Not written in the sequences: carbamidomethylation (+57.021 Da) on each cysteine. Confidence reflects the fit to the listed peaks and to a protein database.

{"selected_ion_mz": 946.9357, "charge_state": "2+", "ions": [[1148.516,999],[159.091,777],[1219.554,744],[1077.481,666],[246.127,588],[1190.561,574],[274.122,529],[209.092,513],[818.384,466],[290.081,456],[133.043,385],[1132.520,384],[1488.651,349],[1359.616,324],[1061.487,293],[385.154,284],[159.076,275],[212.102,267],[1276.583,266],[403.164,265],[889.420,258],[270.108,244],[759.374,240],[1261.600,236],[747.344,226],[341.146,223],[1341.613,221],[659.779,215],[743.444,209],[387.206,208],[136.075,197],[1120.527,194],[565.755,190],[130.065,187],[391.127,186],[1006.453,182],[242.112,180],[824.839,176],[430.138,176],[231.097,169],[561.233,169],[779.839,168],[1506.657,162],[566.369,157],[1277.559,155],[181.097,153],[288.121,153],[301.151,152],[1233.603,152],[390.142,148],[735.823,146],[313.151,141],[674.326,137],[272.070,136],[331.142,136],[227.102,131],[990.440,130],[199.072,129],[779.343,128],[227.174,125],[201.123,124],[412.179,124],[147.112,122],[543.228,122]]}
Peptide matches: no reliable match

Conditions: Species sampled: Mus musculus. PDCD5 immunoprecipitation from testis; SDS-PAGE, in-gel reduction, alkylation and trypsin digestion; C18 StageTip cleanup; nano-LC on 25 cm C18 column, 30 min gradient; Q Exactive Plus, HCD, data-dependent acquisition. Experimental condition: material: testis; genotype: wild type; extract: PDCD5 immunoprecipitate. The proteins underwent trypsin digestion. The data come from Q Exactive Plus. The software merged each recognised isotope cluster into one peak at charge 1.